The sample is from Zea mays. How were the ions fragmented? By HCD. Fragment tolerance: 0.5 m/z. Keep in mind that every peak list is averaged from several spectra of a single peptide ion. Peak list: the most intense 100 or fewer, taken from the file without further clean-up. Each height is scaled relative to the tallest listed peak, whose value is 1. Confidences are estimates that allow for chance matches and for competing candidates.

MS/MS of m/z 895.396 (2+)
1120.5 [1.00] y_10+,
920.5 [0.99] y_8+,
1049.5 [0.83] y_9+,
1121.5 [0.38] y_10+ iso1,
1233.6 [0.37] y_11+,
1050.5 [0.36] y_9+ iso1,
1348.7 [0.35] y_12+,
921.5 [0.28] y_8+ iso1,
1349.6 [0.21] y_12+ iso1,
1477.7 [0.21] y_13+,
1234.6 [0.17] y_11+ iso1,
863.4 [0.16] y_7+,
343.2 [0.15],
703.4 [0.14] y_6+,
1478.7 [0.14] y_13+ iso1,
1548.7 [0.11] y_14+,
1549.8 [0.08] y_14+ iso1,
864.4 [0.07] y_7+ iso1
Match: AAVAEDLAEGC(cam)C(cam)DVGPR (prob. 99%)
Modified residues: carbamidomethylation on C11 and carbamidomethylation on C12 | Molecular formula: C71H116N22O28S2 | Calculated mass: 1788.7771 Da | Matched intensity: 98% | Backbone bonds with an ion: 9 of 16